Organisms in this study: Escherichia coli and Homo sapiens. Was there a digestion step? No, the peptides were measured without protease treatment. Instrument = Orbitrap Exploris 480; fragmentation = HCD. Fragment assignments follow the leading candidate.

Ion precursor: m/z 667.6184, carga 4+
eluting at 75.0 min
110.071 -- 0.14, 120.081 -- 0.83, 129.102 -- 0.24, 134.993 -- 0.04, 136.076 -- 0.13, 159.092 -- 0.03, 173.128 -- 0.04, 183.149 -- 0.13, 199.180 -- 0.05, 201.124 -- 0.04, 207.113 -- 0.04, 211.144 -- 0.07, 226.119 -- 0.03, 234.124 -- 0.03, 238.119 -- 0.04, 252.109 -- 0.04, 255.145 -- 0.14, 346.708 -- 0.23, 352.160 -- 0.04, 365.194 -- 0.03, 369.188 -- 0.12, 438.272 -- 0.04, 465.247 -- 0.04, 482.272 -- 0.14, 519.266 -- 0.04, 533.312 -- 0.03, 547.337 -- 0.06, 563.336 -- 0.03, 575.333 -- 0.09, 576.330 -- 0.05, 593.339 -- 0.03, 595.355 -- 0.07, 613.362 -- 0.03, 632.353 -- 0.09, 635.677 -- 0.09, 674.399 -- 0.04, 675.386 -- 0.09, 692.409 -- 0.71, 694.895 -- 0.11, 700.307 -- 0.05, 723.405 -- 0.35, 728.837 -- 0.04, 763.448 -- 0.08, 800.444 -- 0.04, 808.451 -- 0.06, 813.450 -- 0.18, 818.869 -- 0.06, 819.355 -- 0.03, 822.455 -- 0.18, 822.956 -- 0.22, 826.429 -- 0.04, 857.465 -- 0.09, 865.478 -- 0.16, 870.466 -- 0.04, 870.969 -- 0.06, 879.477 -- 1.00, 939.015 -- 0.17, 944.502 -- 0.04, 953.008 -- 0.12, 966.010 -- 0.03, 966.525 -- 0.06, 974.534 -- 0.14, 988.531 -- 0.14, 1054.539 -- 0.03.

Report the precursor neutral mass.
2666.444 Da [(m/z − 1.00728) × 4].

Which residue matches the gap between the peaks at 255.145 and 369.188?
gap=114.043; residue=asparagine (N); residue mass=114.043

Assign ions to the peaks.
y(2) +HV 255.145
y(3) +N 369.188
y(4) +I 482.272
y(5) +I 595.355
y(6) +P 692.409
y(6)²⁺ 346.708
y(7) +A 763.448
b(4) 519.266
b(5) +L 632.353
b(7) +PQ 857.465
b(10)²⁺ +VRL 613.362
b(11)²⁺ +Y 694.895
b(12)²⁺ +G 723.405
b(14)²⁺ +PT 822.455
b(15)²⁺ +N 879.477
b(16)²⁺ +F 953.008
b(16)³⁺ 635.677
b(17)²⁺ +A 988.531
y(3)-NH3 352.160
y(4)-NH3 465.247
y(6)-NH3 675.386
b(14)-H2O²⁺ 813.450
b(15)-H2O²⁺ 870.466
b(15)-NH3²⁺ 870.969
b(16)-NH3²⁺ 944.502
internal LP-CO 183.149
internal LP 211.144
internal PQ 226.119
internal NH 252.109
internal INH 365.194
internal LPQV 438.272
internal PIINH 575.333
imm. H 110.071
imm. F 120.081
imm. Y 136.076
b(14)²⁺+i 822.956

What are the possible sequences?
YRQALPQVRLYGPTNFAPIINHV - secure